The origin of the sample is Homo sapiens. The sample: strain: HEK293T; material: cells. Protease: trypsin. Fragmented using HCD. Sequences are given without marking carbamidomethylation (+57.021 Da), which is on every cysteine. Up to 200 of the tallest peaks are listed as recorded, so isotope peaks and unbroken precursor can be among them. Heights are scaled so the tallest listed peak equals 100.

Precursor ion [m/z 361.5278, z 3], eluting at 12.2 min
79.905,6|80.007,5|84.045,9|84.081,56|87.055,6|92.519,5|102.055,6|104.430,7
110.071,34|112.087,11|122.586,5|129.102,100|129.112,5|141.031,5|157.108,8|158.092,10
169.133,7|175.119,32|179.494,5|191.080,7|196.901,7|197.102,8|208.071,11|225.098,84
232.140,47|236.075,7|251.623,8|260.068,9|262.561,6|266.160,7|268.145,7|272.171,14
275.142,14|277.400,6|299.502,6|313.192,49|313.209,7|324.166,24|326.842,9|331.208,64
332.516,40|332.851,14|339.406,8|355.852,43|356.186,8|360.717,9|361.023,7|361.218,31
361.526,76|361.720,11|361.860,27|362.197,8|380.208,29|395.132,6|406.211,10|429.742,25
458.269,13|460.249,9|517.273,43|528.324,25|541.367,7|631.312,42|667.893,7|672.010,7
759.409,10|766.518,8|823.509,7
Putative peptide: SHVKNGEVGR
Confidence in the match: 0.99
Other possibilities: -
Mods: none; Molecular formula: C44H75N17O15; Theoretical neutral mass: 1081.5629 Da; Order not fixed by the main ion series: none
Assigned peaks: E-18 immonium = 84.045; K-17 immonium = 84.081; N immonium = 87.055; E immonium = 102.055; H immonium = 110.071; R-17 immonium = 112.087; R immonium = 129.112; y1-18 = 157.108; y1-17 = 158.092; y1 = 175.119; a2 = 197.102; b2 = 225.098; y2 = 232.140; b5-17(2+) = 275.142; b3 = 324.166; y3 = 331.208; y9(3+) = 332.516; y9(3+)+i = 332.851; precursor-17(3+) = 355.852; precursor-17(3+)+i = 356.186; precursor(3+) = 361.526; precursor(3+)+i = 361.860; precursor(3+)+2i = 362.197; y7(2+) = 380.208; y8(2+) = 429.742; y4 = 460.249; y5 = 517.273; y6 = 631.312; y7 = 759.409